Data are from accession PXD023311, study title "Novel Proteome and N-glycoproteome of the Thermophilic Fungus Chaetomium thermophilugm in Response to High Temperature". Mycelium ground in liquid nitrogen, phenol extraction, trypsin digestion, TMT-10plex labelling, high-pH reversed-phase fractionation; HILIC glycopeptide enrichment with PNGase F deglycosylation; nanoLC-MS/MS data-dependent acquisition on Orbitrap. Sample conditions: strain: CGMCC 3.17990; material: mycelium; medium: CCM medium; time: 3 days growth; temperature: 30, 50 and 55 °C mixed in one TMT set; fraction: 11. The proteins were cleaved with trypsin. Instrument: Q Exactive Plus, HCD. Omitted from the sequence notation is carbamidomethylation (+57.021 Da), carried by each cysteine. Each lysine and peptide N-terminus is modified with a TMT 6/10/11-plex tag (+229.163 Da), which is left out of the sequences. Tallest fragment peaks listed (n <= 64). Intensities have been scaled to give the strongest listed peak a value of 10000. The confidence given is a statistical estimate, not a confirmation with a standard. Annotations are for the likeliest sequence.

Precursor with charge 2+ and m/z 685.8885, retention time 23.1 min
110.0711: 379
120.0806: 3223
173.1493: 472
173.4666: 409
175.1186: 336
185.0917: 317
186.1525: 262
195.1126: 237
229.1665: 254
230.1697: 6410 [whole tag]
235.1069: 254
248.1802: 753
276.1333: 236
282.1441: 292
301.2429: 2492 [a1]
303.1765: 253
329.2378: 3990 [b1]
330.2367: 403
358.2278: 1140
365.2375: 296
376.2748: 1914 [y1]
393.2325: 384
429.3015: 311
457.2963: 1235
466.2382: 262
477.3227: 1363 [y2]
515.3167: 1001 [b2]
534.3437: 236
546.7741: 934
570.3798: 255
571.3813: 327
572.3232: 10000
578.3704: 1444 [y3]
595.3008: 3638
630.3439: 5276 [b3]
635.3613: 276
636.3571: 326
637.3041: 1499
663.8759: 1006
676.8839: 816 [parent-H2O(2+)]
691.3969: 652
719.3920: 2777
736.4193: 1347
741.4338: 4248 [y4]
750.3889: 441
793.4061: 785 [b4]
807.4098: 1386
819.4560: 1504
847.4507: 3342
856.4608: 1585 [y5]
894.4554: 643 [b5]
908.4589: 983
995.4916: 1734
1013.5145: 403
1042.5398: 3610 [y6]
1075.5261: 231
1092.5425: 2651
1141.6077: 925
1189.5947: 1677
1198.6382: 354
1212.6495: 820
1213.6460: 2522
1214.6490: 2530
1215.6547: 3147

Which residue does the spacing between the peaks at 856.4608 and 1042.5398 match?
Gap 186.0790: tryptophan (W), residue mass 186.0793.

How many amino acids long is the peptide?
It has 7 residues.

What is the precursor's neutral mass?
Computed: 1369.762 Da. Method: (m/z − 1.00728) × 2.

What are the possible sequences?
VWDYTTK (99%)

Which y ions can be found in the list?
y1, y2, y3, y4, y5 and y6.

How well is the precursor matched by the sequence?
Compared with the calculated m/z (685.8896), the error amounts to -1.7 ppm.